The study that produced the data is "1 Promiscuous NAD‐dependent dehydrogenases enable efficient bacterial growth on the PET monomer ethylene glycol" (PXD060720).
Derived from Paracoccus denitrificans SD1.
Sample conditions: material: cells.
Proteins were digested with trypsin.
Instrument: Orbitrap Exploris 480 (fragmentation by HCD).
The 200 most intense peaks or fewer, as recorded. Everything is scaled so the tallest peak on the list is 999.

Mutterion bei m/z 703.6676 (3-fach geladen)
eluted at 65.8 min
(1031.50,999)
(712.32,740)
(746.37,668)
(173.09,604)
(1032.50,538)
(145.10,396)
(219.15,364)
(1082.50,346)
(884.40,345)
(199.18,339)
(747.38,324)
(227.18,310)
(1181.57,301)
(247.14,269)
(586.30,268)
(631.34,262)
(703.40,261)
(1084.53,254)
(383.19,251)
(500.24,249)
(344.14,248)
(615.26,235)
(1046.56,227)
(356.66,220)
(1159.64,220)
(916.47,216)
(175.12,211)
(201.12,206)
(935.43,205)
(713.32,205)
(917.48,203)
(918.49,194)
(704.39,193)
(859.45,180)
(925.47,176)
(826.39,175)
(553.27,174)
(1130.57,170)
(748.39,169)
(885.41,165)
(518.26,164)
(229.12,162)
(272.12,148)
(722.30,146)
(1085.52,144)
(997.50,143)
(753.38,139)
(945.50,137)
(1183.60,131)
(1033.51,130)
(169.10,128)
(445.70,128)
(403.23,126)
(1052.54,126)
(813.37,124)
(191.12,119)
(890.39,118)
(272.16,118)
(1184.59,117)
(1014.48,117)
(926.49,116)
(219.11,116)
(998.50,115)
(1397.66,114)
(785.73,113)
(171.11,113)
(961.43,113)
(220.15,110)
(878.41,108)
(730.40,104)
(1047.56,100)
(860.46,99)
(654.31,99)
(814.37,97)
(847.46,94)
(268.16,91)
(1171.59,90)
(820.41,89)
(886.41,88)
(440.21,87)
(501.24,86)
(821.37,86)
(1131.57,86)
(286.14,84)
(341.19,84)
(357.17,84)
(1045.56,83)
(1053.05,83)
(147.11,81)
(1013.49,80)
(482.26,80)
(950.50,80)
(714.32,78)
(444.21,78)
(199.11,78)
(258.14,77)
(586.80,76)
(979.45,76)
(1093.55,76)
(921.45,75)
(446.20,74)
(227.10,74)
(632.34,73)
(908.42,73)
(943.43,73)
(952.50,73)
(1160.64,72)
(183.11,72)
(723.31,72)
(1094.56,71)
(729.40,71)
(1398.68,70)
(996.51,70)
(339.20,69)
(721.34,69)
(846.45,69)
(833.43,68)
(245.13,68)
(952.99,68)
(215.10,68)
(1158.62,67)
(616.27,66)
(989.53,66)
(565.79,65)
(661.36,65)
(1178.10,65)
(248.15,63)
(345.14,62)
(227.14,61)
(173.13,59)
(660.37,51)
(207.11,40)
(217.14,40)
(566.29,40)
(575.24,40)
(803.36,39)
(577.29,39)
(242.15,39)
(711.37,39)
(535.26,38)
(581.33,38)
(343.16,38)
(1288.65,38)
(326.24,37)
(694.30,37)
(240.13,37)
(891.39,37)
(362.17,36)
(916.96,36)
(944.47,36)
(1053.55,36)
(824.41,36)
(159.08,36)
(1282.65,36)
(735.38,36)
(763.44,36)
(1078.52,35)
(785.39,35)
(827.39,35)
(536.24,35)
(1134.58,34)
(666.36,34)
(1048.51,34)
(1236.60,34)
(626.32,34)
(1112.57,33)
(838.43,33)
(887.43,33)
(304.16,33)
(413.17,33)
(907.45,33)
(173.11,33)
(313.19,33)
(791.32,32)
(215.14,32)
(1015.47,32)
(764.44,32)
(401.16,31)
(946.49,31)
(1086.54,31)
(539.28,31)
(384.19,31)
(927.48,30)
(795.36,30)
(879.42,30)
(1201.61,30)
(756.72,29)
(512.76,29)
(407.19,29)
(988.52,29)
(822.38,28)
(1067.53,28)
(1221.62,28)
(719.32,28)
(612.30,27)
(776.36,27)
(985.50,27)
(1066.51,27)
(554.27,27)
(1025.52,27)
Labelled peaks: 175.12 = y1 +R, 304.16 = y2 +E, 403.23 = y3 +V, 518.26 = y4 +D, 631.34 = y5 +L, 746.37 = y6 +D, 859.45 = y7 +I, 916.47 = y8 +G, 1031.50 = y9 +N[+0.9840], 1130.57 = y10 +V, 565.79 = y10++, 1201.61 = y11 +A, 1288.65 = y12 +S, 219.11 = b2 +FA, 536.24 = b5 +TTD, 722.30 = b7 +GE, 821.37 = b8 +V, 908.42 = b9 +S, 979.45 = b10 +A, 1078.52 = b11 +V, 500.24 = y4-H2O, 1013.49 = y9-H2O, 1014.48 = y9-NH3, 1112.57 = y10-H2O, 1183.60 = y11-H2O, 1184.59 = y11-NH3, 575.24 = b6-H2O, 803.36 = b8-H2O, 890.39 = b9-H2O, 961.43 = b10-H2O, 191.12 = a2, 694.30 = a7, 240.13 = int(VSA-H2O), 258.14 = int(VSA), 272.12 = int(VN[+0.9840]G), 286.14 = int(GEV), 343.16 = int(AVN[+0.9840]G), 344.14 = int(DLD), 501.24 = y4-H2O isotope, 566.29 = y10++ isotope, 632.34 = y5 isotope, 723.31 = b7 isotope, 747.38 = y6 isotope, 822.38 = b8 isotope, 891.39 = b9-H2O isotope, 1032.50 = y9 isotope, 1033.51 = y9 2nd isotope, 1131.57 = y10 isotope
First choice: FATTDGEVSAVN[+0.9840]GIDLDVER
Match confidence: 0.99
Monoisotopic mass: 2107.9910 Da
Backbone bonds with an ion: 15 of 19
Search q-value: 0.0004
Organism: Paracoccus denitrificans
Order taken from the database: F1-A2, T3-D5, G6-E7